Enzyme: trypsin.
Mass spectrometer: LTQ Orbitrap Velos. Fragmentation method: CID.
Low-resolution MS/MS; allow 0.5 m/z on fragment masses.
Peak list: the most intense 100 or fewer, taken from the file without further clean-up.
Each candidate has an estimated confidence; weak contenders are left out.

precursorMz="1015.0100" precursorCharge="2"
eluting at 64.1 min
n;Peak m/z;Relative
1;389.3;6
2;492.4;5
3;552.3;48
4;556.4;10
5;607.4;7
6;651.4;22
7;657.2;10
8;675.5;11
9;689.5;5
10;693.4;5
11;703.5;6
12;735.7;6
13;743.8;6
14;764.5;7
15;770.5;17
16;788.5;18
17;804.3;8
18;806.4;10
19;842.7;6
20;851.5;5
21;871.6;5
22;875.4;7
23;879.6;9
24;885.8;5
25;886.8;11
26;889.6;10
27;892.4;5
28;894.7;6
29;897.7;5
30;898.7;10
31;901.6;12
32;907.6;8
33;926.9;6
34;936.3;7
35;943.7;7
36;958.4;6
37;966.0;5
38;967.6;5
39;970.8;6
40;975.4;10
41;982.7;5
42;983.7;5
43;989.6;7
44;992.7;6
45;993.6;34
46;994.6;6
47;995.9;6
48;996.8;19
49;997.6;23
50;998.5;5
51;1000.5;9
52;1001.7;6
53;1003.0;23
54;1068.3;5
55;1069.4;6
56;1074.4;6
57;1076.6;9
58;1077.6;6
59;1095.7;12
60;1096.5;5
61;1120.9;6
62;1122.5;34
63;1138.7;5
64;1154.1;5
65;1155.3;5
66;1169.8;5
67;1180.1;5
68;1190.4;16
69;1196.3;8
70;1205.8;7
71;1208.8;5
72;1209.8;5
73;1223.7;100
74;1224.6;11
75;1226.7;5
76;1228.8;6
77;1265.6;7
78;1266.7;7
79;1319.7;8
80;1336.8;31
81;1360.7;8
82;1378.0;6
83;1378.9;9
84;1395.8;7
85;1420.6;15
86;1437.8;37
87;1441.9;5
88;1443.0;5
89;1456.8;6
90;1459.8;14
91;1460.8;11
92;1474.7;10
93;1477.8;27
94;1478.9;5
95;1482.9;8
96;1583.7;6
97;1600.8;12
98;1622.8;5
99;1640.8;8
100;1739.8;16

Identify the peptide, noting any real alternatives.
VDITYTITENDIVYVDR
Match confidence: 99%
Also possible: none

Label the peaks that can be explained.
389.3 y3+, 552.3 y4+, 651.4 y5+, 764.5 y6+, 879.6 y7+, 993.6 y8+, 1122.5 y9+, 1223.7 y10+, 1336.8 y11+, 1437.8 y12+, 1600.8 y13+, 851.5 y14++, 693.4 b6+, 806.4 b7+, 907.6 b8+, 1265.6 b11+, 1378.9 b12+, 1477.8 b13+, 1640.8 b14+, 1739.8 b15+, 1319.7 y11-NH3+, 1583.7 y13-NH3+, 675.5 b6-H2O+, 788.5 b7-H2O+, 889.6 b8-H2O+, 1360.7 b12-H2O+, 1459.8 b13-H2O+, 1622.8 b14-H2O+, 994.6 y8+ isotope, 1224.6 y10+ isotope, 1478.9 b13+ isotope